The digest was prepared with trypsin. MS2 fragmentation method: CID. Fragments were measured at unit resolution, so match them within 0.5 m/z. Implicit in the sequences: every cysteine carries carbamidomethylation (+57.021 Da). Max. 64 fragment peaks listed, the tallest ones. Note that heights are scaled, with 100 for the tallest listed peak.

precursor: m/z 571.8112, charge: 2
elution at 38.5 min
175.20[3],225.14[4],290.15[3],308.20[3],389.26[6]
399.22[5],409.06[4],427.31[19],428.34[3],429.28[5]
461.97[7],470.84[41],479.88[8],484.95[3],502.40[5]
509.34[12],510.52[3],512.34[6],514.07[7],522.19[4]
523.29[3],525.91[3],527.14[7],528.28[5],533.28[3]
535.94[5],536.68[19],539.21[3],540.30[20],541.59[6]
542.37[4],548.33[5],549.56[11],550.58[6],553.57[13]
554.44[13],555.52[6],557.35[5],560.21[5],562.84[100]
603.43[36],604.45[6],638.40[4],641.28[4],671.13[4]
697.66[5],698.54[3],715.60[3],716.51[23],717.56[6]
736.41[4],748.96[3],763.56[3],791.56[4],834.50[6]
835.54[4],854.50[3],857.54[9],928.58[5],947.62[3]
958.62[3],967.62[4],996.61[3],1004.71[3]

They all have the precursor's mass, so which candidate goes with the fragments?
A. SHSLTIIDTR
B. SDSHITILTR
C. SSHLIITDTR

B - SDSHITILTR. Compare the matched b and y ions: 5 for A, 12 for B and 3 for C.

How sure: 99%
Peak identities: precursor-H2O 2+ (562.84), y8 2+ (470.84), y5 (603.43), y6 (716.51), b5 (540.30), b4 or y7 2+ (427.31), y3 (389.26), y5 isotope (604.45), y6 isotope (717.56), y4 (502.40), a4 (399.22), b7-H2O (736.41), b6 (641.28), b5-H2O (522.19), b3 (290.15)